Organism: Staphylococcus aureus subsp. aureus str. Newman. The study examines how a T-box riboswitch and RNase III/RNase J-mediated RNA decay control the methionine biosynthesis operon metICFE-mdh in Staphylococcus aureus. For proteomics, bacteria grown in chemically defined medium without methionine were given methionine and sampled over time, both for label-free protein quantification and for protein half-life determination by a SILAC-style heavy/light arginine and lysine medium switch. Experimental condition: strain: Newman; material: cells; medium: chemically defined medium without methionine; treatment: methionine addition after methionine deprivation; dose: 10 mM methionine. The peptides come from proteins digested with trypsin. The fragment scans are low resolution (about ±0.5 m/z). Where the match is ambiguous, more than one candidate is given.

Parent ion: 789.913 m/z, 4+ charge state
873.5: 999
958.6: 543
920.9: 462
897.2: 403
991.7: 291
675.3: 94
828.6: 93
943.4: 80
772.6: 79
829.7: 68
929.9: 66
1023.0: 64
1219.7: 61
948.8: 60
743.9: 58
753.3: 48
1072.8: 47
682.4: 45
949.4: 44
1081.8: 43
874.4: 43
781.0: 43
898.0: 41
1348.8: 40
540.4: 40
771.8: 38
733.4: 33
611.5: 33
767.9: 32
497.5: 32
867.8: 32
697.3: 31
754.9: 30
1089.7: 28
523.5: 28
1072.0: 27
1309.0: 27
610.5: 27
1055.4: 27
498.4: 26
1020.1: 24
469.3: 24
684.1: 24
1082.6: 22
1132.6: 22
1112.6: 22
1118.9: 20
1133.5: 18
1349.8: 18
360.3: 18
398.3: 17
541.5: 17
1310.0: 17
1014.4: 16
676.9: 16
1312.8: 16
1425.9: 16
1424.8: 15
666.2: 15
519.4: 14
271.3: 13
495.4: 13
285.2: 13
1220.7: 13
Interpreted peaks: 873.5 y24+++, 958.6 y27+++, 920.9 y26+++, 897.2 y25+++, 991.7 y28+++, 943.4 y9-NH3, 1081.8 y19++, 540.4 b6, 469.3 b5, 398.3 b4, 541.5 b6 M+1, 285.2 b3
Top hit: GQVLAAPGSITPHTEFKAEVYVLSKDEGGR [90%]
Modified residues: none
Monoisotopic mass: 3155.6251 Da
Share of listed intensity explained: 62%
Backbone bonds with an ion: 6 of 29
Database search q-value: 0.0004
Protein match: Elongation factor Tu (tuf, A6QEK0)
Location: 290-319
Taxon: Staphylococcus aureus
Observed mass: 3155.623 Da
Order taken from the database: G1-Q2, P7-T11, P12-R30